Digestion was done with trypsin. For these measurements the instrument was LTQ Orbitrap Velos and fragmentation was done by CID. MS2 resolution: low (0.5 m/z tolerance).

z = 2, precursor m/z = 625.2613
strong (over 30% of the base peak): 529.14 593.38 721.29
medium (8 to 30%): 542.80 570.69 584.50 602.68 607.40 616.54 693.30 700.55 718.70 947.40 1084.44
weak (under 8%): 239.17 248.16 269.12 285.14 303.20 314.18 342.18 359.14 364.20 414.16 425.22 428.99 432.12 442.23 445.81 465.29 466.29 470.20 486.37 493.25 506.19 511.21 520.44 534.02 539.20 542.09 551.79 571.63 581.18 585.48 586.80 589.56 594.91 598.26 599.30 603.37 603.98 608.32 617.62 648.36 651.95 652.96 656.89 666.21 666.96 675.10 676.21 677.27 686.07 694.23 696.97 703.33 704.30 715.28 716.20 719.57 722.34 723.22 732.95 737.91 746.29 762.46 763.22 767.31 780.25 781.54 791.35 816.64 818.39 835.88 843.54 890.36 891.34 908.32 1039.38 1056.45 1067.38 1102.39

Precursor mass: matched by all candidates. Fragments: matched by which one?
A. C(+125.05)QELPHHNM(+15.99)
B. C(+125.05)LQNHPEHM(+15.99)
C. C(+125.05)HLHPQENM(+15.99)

B
For the b and y ions, the match counts are 5 for A, 15 for B and 5 for C.

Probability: 0.99
Ions assigned: 303.20 (y2) | 529.14 (y4) | 666.21 (y5) | 780.25 (y6) | 908.32 (y7) | 342.18 (b2) | 470.20 (b3) | 721.29 (b5) | 818.39 (b6) | 947.40 (b7) | 1084.44 (b8) | 542.80 (b8++) | 891.34 (y7-NH3) | 314.18 (a2) | 693.30 (a5) | 616.54 (parent-H2O++) | 722.34 (b5 M+1)